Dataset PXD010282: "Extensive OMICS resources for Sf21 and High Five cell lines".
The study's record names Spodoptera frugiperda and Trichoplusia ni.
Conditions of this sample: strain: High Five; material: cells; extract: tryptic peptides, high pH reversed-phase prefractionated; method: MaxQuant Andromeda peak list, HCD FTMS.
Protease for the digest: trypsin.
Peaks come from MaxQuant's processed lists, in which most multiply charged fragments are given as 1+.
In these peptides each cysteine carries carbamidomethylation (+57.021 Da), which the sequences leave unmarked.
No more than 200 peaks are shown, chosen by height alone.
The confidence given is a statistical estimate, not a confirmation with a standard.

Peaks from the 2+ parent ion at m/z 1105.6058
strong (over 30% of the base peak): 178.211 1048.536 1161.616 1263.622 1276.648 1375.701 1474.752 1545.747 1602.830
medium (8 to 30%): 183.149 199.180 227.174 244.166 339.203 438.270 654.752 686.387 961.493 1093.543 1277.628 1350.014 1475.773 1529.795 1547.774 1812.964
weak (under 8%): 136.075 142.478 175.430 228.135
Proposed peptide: GLLNPIQVVDISSTSPESVVR
Posterior probability: 0.90
PTMs: none; Molecular formula: C96H164N26O33; Calculated monoisotopic mass: 2209.1954 Da; Precursor mass error: +0.7 ppm; Intensity explained: 67%; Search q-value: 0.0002; Precursor neutral mass: 2209.197 Da; Residues whose order the peaks leave open: G1-N4, P5-I6, S13-S15, P16-R21
Ions assigned: 1375.701 y13, 1474.752 y14, 1048.536 y10, 1276.648 y12, 1161.616 y11, 1602.830 y15, 1812.964 y17, 339.203 int PIQ, 961.493 y9, 227.174 int LL, 199.180 int LL-CO, 438.270 int LLNP, 686.387 y6, 228.135 int LN